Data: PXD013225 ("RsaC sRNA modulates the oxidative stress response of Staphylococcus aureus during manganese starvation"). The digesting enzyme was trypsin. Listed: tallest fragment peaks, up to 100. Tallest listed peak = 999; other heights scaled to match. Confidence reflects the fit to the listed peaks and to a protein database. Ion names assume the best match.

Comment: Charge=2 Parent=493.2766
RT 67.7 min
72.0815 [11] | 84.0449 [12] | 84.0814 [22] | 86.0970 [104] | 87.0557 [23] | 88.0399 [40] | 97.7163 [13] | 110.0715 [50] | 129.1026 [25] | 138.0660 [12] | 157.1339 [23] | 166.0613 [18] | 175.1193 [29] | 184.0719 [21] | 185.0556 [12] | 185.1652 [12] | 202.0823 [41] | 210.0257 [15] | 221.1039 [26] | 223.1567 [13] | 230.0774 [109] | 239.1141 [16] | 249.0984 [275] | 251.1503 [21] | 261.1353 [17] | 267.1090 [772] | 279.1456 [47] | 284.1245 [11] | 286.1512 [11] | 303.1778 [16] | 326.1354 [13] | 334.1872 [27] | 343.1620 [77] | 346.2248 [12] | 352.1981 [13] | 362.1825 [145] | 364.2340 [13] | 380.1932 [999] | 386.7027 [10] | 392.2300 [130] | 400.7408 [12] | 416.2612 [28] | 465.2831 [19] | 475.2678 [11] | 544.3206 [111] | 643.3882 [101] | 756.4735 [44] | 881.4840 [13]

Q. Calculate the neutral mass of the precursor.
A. Using (m/z − 1.00728) × 2, the mass is 984.539 Da.

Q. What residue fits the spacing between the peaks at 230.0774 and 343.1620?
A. That is a gap of 113.0846, so it matches leucine or isoleucine (L/I) (residue mass 113.0841).

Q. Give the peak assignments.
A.
m/z 72.0815: Imm-V
m/z 84.0449: Imm-Q-NH3
m/z 86.0970: Imm-L/I
m/z 87.0557: a1
m/z 88.0399: Imm-D
m/z 175.1193: y1
m/z 202.0823: a2
m/z 230.0774: b2
m/z 286.1512: y2-NH3
m/z 303.1778: y2
m/z 326.1354: b3-NH3
m/z 343.1620: b3
m/z 416.2612: y3
m/z 544.3206: y4
m/z 643.3882: y5
m/z 756.4735: y6

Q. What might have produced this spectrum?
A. NDLVQLQR, probability 99%

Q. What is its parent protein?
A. ATP synthase subunit delta (atpH, P63658), residues 166 to 173.

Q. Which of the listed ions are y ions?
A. y1, y2, y3, y4, y5 and y6.